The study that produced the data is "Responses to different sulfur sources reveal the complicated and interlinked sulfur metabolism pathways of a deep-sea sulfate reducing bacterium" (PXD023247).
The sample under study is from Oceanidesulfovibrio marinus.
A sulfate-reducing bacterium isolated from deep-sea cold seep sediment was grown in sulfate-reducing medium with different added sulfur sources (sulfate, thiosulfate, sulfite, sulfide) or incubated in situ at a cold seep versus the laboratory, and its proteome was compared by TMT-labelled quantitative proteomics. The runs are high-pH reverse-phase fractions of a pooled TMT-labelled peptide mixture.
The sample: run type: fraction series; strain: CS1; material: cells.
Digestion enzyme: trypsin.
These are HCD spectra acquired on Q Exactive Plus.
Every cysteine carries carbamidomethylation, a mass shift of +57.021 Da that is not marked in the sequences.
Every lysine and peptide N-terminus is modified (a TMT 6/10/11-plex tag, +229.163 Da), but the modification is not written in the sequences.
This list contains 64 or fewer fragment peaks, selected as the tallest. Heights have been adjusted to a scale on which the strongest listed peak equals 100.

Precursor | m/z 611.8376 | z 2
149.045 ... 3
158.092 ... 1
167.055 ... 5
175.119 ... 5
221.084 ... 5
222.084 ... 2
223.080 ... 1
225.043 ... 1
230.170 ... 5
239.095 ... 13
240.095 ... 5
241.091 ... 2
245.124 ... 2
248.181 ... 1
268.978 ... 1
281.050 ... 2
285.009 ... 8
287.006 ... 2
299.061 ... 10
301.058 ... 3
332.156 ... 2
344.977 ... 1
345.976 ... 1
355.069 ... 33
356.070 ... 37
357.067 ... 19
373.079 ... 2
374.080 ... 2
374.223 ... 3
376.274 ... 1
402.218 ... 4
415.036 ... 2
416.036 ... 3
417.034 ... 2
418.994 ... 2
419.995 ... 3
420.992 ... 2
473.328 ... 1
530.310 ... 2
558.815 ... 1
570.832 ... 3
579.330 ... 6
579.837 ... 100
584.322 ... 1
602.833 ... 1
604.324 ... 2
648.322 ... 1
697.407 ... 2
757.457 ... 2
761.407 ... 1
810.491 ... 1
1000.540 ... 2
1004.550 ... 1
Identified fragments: 175.119 y1 +R, 402.218 b2 +GD, 648.322 b4 +M(ox)V, 761.407 b5 +I, 158.092 y1-NH3, 245.124 y2-NH3, 332.156 y3-NH3, 757.457 y7-CH4SO, 584.322 b4-CH4SO, 697.407 b5-CH4SO, 810.491 b6-CH4SO, 374.223 a2, 579.837 parent-CH4SO++, 602.833 parent-H2O++, 230.170 cleaved tag
Putative peptide: GDM(ox)VILSSR (prob. 0.90)
PTMs: oxidation on M3
Formula: C48[13C]4H92N13[15N]O17S
Monoisotopic mass: 1221.6590 Da
Error: +1.3 ppm
Share of listed intensity explained: 40%
Bond coverage: 4 of 8
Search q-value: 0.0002
Protein match: Ribonuclease J (rnj, A0ABX6NHR6)
Residues: 323-331
Residues the ladder does not order: G1-D2, M3-V4, L6-S8